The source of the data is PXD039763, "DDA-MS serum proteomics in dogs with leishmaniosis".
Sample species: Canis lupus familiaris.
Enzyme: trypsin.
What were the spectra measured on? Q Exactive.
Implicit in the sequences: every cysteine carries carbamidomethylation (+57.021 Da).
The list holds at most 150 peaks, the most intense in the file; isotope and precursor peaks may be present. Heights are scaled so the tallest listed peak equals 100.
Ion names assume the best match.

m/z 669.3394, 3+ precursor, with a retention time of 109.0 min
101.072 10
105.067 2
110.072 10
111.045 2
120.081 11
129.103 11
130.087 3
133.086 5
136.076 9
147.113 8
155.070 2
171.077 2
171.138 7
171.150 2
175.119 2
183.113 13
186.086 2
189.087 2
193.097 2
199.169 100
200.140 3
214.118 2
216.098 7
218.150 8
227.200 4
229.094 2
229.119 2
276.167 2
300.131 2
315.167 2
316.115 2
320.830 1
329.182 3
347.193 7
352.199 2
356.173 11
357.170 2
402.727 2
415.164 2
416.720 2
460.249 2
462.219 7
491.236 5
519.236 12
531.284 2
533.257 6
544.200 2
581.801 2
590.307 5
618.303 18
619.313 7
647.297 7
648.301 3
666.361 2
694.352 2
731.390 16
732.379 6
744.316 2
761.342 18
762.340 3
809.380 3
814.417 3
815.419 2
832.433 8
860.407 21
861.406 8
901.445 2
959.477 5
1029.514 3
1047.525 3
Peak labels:
147.113	y1+
218.150	y2+
347.193	y3+
462.219	y4+
533.257	y5+
647.297	y6+
761.342	y7+
860.407	y8+
959.477	y9+
356.173	b3+
519.236	b4+
618.303	b5+
731.390	b6+
832.433	b7+
416.720	b7++
1047.525	b9+
129.103	y1-H2O+
130.087	y1-NH3+
200.140	y2-H2O+
329.182	y3-H2O+
744.316	y7-NH3+
814.417	b7-H2O+
901.445	b8-H2O+
1029.514	b9-H2O+
491.236	a4+
590.307	a5+
171.077	internal TS-H2O
186.086	internal NA
189.087	internal TS
214.118	internal VN
216.098	internal SQ
229.094	internal NN
300.131	internal NNA
315.167	internal SQV
316.115	internal ADE
101.072	Q immonium
110.072	H immonium
120.081	F immonium
136.076	Y immonium
648.301	y6+ iso1
762.340	y7+ iso1
815.419	b7-H2O+ iso1
861.406	y8+ iso1
Possible peptides:
#1 FAHYVITSQVVNNADEAK, 99%
PTMs: none
Theoretical neutral mass: 2004.9905 Da
Precursor error: +2.9 ppm
Matched intensity: 60%
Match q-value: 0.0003
Protein: Inter-alpha-trypsin inhibitor heavy chain H1 (ITIH1, A0A8I3Q1V1)
Precursor neutral mass: 2004.996 Da
Residues whose order the peaks leave open: F1-H3, S8-Q9